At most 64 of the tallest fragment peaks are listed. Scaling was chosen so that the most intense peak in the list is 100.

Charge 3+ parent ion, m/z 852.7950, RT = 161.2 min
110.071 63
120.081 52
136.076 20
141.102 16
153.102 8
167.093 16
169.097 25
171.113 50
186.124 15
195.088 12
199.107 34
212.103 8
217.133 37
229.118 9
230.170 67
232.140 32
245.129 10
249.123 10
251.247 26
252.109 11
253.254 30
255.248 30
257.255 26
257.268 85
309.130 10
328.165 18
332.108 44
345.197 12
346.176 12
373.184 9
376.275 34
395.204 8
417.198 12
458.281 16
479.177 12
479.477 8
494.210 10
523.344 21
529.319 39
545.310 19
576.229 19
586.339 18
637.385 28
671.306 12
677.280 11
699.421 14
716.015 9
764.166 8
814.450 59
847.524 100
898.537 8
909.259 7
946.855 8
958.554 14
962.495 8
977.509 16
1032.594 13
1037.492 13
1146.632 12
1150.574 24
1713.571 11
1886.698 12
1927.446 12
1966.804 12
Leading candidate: TPFTDDIILSIGHNGQPLNFK[+229.1629] (90%)
Formula: C114[13C]4H183N28[15N]O34; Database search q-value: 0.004; Precursor neutral mass: 2555.363 Da; Order taken from the database: T1-P2, T4-D6, I7-H13, G15-Q16, P17-L18
Assigned peaks: 110.071 (imm H), 120.081 (imm F), 171.113 (a2), 199.107 (b2), 230.170 (cleaved tag), 309.130 (int GHN), 328.165 (b3-H2O), 332.108 (int TDD), 346.176 (b3), 376.275 (y1), 395.204 (int SIGH), 479.177 (int FTDD), 523.344 (y2), 576.229 (int PFTDD), 637.385 (y3), 677.280 (b6), 847.524 (y5), 958.554 (y6-NH3), 1032.594 (y7), 1146.632 (y8)

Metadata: Source species: Mytilus galloprovincialis. Sample details: material: oocytes; multiplexed conditions: seawater control, DMSO 1.5 M, ethylene glycol 1.5 M, each cryoprotectant with flash freezing or monitored slow freezing; fraction: 5. Protein digestion was performed with trypsin. Instrument: LTQ Orbitrap Elite.